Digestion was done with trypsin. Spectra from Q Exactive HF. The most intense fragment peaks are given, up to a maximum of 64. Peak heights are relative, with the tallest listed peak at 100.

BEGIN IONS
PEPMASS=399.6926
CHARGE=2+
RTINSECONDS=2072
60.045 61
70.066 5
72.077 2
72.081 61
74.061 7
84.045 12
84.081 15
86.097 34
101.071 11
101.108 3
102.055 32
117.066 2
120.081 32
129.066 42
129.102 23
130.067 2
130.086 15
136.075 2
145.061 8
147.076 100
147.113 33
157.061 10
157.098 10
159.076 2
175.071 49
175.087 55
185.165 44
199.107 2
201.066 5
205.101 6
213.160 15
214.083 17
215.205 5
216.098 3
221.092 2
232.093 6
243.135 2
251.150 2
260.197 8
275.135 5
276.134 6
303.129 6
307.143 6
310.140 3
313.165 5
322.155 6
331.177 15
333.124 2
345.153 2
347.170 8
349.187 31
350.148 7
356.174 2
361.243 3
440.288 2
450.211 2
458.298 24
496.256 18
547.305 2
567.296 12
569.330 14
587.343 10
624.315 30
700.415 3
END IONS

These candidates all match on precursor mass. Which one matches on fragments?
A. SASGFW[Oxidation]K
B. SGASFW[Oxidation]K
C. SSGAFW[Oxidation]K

C.

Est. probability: 90%
Peak labels: a2 at 147.08, a1 at 60.05, b2 at 175.07, int. GA at 129.07, y1 at 147.11, F immonium at 120.08, y2 at 349.19, y5 at 624.32, y1-H2O at 129.10, y3 at 496.26, b3-H2O at 214.08, y1-NH3 at 130.09, y2-H2O at 331.18, K-NH3 immonium at 84.08, y4 at 567.30, int. GA-CO at 101.07, b2-H2O at 157.06, y6-H2O++ at 347.17, int. SG at 145.06, int. FW[Oxidation] at 350.15, int. GAF at 276.13, b4 at 303.13, b3 at 232.09, int. FW[Oxidation]-CO at 322.16, a4 at 275.14, int. SGA at 216.10, K immonium at 101.11, int. GA M+1 at 130.07, y6++ at 356.17, int. SG-CO at 117.07